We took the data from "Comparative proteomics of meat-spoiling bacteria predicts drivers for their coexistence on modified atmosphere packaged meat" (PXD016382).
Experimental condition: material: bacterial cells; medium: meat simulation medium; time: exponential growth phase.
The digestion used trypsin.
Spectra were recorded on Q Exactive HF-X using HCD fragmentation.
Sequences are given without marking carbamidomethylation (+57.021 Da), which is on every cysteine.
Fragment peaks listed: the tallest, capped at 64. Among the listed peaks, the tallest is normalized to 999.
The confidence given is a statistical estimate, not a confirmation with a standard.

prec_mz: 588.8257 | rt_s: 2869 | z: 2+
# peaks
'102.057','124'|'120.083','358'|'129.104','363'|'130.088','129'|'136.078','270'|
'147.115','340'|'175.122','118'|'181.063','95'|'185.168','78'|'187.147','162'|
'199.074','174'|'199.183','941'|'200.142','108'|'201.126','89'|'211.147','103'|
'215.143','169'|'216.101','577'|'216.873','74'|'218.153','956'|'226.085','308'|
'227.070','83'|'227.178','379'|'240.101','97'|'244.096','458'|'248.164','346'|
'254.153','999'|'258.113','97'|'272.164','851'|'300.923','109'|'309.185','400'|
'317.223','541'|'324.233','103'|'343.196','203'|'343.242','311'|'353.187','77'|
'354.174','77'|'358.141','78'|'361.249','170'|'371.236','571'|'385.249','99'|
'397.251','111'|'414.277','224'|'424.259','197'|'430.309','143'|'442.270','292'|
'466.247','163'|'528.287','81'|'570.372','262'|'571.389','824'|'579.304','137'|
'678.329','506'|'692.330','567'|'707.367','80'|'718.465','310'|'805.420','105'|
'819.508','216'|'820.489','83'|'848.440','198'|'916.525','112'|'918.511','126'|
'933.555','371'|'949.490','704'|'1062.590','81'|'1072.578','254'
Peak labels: 147.115 y1 +K | 248.164 y2 +T | 361.249 y3 +I | 571.389 y5 +PL | 718.465 y6 +F | 819.508 y7 +T | 933.555 y8 +N | 1062.590 y9 +E | 244.096 b2 +NE | 358.141 b3 +N | 129.104 y1-H2O | 130.088 y1-NH3 | 343.242 y3-H2O | 916.525 y8-NH3 | 226.085 b2-H2O | 227.070 b2-NH3 | 216.101 a2 | 324.233 int(PLI) | 102.057 imm. E | 120.083 imm. F
Matches: {"NENTFPLITK": "99%"}
Precursor error: +15.5 ppm | Intensity explained: 32% | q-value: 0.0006 | Protein match: Regulatory protein RecX (recX, A0AAW9JYA9) | Residues: 14-23 | Protein's organism: Carnobacterium maltaromaticum